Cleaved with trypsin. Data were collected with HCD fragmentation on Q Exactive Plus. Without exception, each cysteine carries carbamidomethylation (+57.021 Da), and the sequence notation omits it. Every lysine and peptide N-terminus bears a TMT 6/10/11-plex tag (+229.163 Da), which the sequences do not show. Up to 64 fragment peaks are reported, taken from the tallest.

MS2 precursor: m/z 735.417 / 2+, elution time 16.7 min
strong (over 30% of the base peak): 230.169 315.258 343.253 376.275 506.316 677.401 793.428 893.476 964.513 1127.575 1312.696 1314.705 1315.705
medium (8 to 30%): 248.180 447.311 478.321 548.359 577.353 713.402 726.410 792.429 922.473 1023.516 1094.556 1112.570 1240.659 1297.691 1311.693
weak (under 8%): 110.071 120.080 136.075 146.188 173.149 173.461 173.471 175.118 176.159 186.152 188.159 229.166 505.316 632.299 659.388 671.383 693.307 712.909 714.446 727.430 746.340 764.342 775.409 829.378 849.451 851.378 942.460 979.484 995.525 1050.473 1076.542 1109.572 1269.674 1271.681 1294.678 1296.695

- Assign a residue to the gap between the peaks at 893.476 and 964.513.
  Delta = 71.037; match: alanine (A) (residue mass 71.037).

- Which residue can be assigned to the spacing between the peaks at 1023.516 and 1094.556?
  Taking the difference yields 71.040, in agreement with alanine (A), residue mass 71.037.

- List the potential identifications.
  LYATDETAK
Confidence in the match: 99%

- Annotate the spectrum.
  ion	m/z
immonium Y	136.075
tag ion	230.169
a1	315.258
b1	343.253
y1	376.275
y2	447.311
a2	478.321
b2	506.316
y3	548.359
b3	577.353
y4-H2O	659.388
y4	677.401
p-H2O^2	726.410
y5	792.429
b5	793.428
y6	893.476
b6	922.473
y7	964.513
a7	995.525
b7	1023.516
b8-H2O	1076.542
b8	1094.556
y8-H2O	1109.572
y8	1127.575

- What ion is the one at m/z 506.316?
  m/z 506.316 is assigned as b2, that is, the first 2 residues (LY), charge 1+.

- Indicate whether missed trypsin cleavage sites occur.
  None present.

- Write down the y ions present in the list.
  y1, y2, y3, y4, y5, y6, y7 and y8.

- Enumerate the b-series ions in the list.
  b1, b2, b3, b5, b6, b7 and b8.